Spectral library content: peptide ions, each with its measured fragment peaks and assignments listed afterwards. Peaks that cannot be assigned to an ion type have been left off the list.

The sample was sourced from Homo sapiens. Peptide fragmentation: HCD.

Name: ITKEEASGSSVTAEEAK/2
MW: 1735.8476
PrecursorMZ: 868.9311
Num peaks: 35
129.102 82 y1-H2O
147.112 12 y1
187.143 11 a2
215.138 8 b2
218.149 22 y2
230.149 32 int. TK
343.232 10 b3
347.191 18 y3
387.186 9 int. KEE
454.263 12 b4-H2O
458.221 7 y4-H2O
472.275 41 b4
476.231 14 y4
547.271 17 y5
601.317 26 b5
648.318 26 y6
654.343 7 b6-H2O
672.354 22 b6
752.855 6 y15-H2O++
753.343 7 y15-NH3++
759.387 13 b7
761.863 100 y15++
803.384 9 y16-H2O++
834.414 11 y8
859.923 36 prec-H2O++
921.449 13 y9
978.470 49 y10
990.466 6 b10
1065.500 75 y11
1136.539 68 y12
1265.583 63 y13
1376.618 11 y14-H2O
1394.621 64 y14
1519.715 8 b15
1522.715 14 y15
Match probability: 99%